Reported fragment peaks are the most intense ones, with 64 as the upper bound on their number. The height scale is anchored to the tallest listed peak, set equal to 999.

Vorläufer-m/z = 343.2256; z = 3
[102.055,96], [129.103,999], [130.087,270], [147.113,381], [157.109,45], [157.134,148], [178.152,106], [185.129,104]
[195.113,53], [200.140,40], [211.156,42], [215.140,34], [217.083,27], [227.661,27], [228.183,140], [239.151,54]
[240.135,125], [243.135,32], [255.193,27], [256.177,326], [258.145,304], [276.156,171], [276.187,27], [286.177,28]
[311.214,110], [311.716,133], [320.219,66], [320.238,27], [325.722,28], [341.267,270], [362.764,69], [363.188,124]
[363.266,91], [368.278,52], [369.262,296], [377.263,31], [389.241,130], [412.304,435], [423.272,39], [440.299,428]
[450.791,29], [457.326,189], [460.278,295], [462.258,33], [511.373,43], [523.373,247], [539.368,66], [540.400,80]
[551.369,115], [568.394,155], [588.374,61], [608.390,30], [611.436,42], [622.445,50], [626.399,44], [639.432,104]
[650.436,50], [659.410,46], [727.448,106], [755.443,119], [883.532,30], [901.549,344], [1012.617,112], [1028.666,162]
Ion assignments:
147.113  y1 +K
276.156  y2 +E
389.241  y3 +L
460.278  y4 +A
588.374  y5 +K
659.410  y6 +A
256.177  b2 +RV
369.262  b3 +I
440.299  b4 +A
568.394  b5 +K
639.432  b6 +A
320.219  b6^2+
129.103  y1-H2O
130.087  y1-NH3
258.145  y2-H2O
286.177  y5-NH3^2+
239.151  b2-NH3
423.272  b4-NH3
551.369  b5-NH3
276.187  b5-NH3^2+
311.214  b6-H2O^2+
228.183  a2
341.267  a3
412.304  a4
540.400  a5
611.436  a6
157.134  internal IA-CO
185.129  internal IA
200.140  internal AK
215.140  internal LE-CO
243.135  internal LE
102.055  imm E
Candidate: RVIAKALEK (0.99)
Chemical formula: C46H86N14O12
Theoretical neutral mass: 1026.6550 Da
Intensity explained: 69%
Bond coverage: 7 of 8
Protein match: Ran GTPase-activating protein 1 (RANGAP1, P46060)
Residues: 67-75
Organism: Homo sapiens
Residues the ladder does not order: R1-V2

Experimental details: Taxonomy: Homo sapiens. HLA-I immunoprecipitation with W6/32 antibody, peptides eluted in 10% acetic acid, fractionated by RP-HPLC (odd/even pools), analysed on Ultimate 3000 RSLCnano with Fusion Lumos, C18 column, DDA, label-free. Experimental condition: strain: ECN90 beta-cell line; material: pancreatic beta cells; treatment: interferon-alpha; fraction: even HPLC fractions pool. Protease: none.